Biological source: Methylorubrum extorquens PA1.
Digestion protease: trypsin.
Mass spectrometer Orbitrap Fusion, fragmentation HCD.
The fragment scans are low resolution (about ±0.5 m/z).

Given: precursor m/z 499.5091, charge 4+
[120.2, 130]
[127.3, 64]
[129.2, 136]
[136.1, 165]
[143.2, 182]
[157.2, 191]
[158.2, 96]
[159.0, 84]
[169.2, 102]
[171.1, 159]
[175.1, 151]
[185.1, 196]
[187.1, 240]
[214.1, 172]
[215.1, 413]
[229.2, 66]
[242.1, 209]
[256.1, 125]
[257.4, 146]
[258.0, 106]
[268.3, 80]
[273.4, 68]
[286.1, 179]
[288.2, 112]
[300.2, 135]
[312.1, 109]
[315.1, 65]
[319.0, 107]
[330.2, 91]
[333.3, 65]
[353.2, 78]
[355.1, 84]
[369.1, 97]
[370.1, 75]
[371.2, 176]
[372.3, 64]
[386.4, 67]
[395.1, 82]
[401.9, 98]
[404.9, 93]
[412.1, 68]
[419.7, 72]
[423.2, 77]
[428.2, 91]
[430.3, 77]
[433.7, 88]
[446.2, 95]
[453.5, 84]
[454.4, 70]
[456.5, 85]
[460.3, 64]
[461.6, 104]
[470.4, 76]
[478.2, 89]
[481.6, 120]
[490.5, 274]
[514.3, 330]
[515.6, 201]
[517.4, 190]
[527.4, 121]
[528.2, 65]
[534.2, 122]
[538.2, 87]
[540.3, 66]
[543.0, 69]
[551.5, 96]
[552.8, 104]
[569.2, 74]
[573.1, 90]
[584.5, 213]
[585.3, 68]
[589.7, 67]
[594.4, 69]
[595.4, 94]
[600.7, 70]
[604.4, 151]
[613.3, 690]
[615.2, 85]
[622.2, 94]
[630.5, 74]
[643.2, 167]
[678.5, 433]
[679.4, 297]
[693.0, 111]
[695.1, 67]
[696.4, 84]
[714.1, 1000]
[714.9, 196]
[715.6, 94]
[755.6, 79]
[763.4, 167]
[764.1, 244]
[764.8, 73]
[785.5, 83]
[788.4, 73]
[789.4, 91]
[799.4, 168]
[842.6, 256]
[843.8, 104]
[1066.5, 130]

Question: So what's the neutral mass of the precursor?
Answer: The neutral mass is 1994.007 Da, from (m/z − 1.00728) × 4.

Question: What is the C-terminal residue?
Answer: Arginine (R)

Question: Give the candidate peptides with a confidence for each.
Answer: VDALAVAMGTSHGAYKFTR (prob. 99%)

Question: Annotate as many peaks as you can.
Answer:
120.2 imm F
136.1 imm Y
175.1 y1
187.1 a2
215.1 b2
258.0 a3 or y2-H2O
268.3 b3-H2O
286.1 b3
423.2 y3
470.4 b5
490.5 y8++
584.5 y10++
613.3 y11++
678.5 y12++
696.4 y5-H2O
763.4 y14++
785.5 y6
842.6 y7
843.8 y7 13C
1066.5 y9

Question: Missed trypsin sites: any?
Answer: Cleavage was missed after K16, for a total of 1.

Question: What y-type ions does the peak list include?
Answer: y1, y3, y6, y7, y8, y9, y10, y11, y12 and y14.

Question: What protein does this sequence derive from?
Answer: Fructose-1,6-bisphosphate aldolase (fba, A0A1S1NYK5), residues 187 to 205.